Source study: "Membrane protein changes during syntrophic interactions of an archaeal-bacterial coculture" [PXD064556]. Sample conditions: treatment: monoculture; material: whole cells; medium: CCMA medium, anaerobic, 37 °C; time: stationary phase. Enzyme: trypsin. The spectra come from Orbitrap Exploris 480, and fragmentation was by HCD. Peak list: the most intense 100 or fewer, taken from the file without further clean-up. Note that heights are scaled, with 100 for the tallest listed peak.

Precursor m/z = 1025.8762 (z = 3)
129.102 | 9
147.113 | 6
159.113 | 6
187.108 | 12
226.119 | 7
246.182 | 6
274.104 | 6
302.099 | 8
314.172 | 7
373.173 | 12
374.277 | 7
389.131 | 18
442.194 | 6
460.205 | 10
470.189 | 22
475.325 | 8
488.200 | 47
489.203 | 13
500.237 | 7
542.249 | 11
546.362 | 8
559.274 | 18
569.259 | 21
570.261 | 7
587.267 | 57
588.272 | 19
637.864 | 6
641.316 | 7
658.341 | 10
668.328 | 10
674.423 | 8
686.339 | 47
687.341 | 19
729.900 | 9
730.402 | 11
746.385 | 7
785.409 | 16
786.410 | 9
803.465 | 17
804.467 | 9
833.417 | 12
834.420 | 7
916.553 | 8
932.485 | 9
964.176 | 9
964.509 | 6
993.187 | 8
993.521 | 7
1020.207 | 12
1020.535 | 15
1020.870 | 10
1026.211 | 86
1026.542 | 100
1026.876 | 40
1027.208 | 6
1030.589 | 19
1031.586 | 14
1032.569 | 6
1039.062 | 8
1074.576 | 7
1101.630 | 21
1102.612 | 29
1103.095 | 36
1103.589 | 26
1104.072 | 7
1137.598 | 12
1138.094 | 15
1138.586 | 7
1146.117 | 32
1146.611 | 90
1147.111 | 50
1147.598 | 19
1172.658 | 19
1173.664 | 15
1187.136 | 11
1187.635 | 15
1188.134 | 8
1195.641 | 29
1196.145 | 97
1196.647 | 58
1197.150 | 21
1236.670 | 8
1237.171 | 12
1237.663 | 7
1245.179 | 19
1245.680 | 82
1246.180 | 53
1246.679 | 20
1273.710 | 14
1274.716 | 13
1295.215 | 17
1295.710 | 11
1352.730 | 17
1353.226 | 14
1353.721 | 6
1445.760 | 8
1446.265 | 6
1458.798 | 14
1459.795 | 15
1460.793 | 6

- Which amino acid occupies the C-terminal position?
  Lysine (K).

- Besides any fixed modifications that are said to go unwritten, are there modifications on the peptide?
  Negative.

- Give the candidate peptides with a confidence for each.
  VSGEDVVVSGANKEFVGQTAANIEQATKVK
Certainty: almost certain

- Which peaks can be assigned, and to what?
  y1-H2O at 129.102, y1 at 147.113, a2 at 159.113, b2 at 187.108, b3-H2O at 226.119, y2 at 246.182, internal SGE at 274.104, internal GED at 302.099, internal DVV at 314.172, b4 at 373.173, y3 at 374.277, internal SGED at 389.131, a5 at 460.205, b5-H2O at 470.189, y4 at 475.325, b5 at 488.200, b5 iso1 at 489.203, y5 at 546.362, a6 at 559.274, b6-H2O at 569.259, b6-H2O iso1 at 570.261, b6 at 587.267, b6 iso1 at 588.272, a7 at 658.341, b7-H2O at 668.328, y6 at 674.423, b7 at 686.339, b7 iso1 at 687.341, y14++ at 729.900, y14++ iso1 at 730.402, b8 at 785.409, b8 iso1 at 786.410, y7 at 803.465, y7 iso1 at 804.467, y8 at 916.553, precursor-NH3+++ at 1020.207, precursor-NH3+++ iso1 at 1020.535, precursor-NH3+++ iso2 at 1020.870, y9 at 1030.589, y9 iso1 at 1031.586, y10 at 1101.630, y22-NH3++ at 1137.598, y22-NH3++ iso1 at 1138.094, y22-NH3++ iso2 at 1138.586, y22++ at 1146.117, y11 at 1172.658, y11 iso1 at 1173.664, y23-NH3++ at 1187.136, y23-NH3++ iso1 at 1187.635, y23-NH3++ iso2 at 1188.134, y23++ at 1195.641, y24-NH3++ at 1236.670, y24-NH3++ iso1 at 1237.171, y24-NH3++ iso2 at 1237.663, y24++ at 1245.179, y12 at 1273.710, y12 iso1 at 1274.716, y14 at 1458.798, y14 iso1 at 1459.795, y14 iso2 at 1460.793

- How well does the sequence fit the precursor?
  Against the calculated m/z of 1025.8701, the error is +6.0 ppm.